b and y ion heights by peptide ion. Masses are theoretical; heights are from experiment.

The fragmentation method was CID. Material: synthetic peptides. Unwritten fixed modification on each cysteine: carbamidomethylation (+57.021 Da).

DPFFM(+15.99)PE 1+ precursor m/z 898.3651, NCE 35
360.155,20 b3
392.149,110 y3
507.224,60 b4
539.217,60 y4
654.259,999 b5
686.285,20 y5
751.312,20 b6
783.338,20 y6

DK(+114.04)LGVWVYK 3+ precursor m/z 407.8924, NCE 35
147.113,230 y1
179.590,10 b2++
205.126,40 y3++
236.132,60 b3++
264.642,80 b4++
298.166,999 y4++
310.176,320 y2
314.177,500 b5++
347.700,160 y5++
358.172,460 b2
376.211,280 y6++
432.753,330 y7++
456.751,140 b7++
471.256,270 b3
528.278,230 b4
538.282,240 b8++
553.821,220 y8++
595.324,989 y4
627.346,579 b5
694.392,100 y5
751.414,240 y6
813.425,50 b6
864.498,10 y7

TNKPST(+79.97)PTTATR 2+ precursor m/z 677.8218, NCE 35
216.098,90 b2
276.167,40 y2
344.193,170 b3
347.204,110 y3
355.149,10 b6++
403.676,20 b7++
414.187,30 y7++
441.246,50 b4
448.251,250 y4
457.703,30 y8++
506.229,40 y9++
528.278,140 b5
540.242,20 b10++
549.299,10 y5
570.276,460 y10++
627.298,60 y11++
646.352,519 y6
827.366,60 y7
907.392,90 b8
914.398,400 y8
1008.440,40 b9
1011.451,999 y9
1079.477,30 b10
1139.546,20 y10
1180.525,20 b11